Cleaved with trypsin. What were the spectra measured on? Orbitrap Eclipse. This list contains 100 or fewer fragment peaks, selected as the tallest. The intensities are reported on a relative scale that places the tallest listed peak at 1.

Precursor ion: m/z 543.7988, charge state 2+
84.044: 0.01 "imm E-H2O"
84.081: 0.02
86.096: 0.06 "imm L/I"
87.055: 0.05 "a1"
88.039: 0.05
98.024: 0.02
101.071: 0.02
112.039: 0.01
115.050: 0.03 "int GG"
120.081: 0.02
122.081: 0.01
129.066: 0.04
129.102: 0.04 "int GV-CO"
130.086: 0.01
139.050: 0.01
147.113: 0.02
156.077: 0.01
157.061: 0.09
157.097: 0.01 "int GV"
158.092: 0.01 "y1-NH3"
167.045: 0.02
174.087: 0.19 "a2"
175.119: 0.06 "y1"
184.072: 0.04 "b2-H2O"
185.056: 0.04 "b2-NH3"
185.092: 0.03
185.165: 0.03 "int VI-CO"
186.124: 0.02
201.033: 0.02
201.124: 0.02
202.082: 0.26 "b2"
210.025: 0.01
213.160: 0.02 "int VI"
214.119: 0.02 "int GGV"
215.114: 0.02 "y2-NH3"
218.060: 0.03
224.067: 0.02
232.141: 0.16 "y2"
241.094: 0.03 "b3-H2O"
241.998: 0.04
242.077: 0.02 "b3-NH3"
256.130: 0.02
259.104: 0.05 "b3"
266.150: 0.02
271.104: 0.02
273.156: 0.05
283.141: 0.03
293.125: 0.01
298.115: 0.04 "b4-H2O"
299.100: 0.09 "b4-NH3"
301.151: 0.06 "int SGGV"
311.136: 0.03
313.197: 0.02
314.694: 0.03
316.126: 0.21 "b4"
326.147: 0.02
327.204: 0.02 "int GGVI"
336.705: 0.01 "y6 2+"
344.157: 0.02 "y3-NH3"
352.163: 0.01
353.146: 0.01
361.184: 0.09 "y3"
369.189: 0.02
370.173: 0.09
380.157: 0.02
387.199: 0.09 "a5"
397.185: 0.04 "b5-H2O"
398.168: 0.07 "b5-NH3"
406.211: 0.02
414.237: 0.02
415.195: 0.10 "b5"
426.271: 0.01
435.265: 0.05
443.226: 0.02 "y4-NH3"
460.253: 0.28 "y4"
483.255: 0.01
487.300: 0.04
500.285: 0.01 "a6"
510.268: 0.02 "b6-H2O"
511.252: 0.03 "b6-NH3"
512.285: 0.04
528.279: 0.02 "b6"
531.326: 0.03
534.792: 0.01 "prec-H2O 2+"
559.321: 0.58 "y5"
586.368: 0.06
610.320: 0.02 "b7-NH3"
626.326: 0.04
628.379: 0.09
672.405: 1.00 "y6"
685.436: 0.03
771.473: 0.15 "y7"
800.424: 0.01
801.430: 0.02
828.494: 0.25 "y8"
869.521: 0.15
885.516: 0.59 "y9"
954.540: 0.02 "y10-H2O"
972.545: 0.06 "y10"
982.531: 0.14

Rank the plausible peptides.
NSGGVIVVEGR
P(correct): 0.99
Probable second peptide in the scan: RGVPTDTTGDPGVTVR/3 at m/z 543.28, with b3 at 313.197, y5 at 531.326, b6 at 626.326, y6 at 628.379, y8 at 800.424